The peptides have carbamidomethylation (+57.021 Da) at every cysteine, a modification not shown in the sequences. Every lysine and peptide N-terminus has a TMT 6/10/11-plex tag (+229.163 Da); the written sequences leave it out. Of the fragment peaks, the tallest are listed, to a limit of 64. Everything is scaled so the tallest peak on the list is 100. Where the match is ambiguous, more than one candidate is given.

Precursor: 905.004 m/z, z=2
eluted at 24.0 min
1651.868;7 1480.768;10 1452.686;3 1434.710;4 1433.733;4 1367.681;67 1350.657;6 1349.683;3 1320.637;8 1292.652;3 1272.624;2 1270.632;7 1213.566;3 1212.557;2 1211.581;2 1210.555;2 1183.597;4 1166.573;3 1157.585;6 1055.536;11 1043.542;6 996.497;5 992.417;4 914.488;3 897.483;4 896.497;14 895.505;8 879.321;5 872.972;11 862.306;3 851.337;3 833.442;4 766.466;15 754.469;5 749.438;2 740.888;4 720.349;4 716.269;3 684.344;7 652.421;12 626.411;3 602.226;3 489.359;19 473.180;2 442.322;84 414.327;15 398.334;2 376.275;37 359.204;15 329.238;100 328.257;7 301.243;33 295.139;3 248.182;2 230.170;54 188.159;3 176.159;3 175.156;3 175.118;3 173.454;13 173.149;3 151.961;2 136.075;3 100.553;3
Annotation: y(1) +K = 376.275 | y(2) +I = 489.359 | y(3) +Y = 652.421 | y(4) +N = 766.466 | y(5) +E = 895.505 | y(6) +C = 1055.536 | y(7) +Q = 1183.597 | y(8) +S = 1270.632 | y(9) +P = 1367.681 | y(9)^2 = 684.344 | y(10) +I = 1480.768 | y(10)^2 = 740.888 | b(1) +V = 329.238 | b(2) +I = 442.322 | b(4) +PS = 626.411 | b(5) +Q = 754.469 | b(6) +C = 914.488 | b(7) +E = 1043.542 | b(8) +N = 1157.585 | b(9) +Y = 1320.637 | b(10) +I = 1433.733 | y(4)-NH3 = 749.438 | y(7)-NH3 = 1166.573 | y(9)-H2O = 1349.683 | y(9)-NH3 = 1350.657 | b(6)-NH3 = 897.483 | a(1) = 301.243 | a(2) = 414.327 | a(9) = 1292.652 | prec-NH3^2 = 896.497 | int. PSQC = 473.180 | int. PSQCE = 602.226 | int. PSQCEN = 716.269 | immonium Y = 136.075 | whole tag = 230.170
Matches:
* VIPSQCENYIK 0.99
Modifications: only the fixed ones; Calculated monoisotopic mass: 1807.9908 Da; Matched intensity: 82%; Bond coverage: 10 of 10; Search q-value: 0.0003; Precursor neutral mass: 1807.993 Da; Order taken from the database: none

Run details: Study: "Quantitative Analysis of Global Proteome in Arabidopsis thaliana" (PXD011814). The material is from Arabidopsis thaliana. Conditions of this sample: material: seedling. Digested with trypsin. Which instrument and fragmentation? Q Exactive and HCD.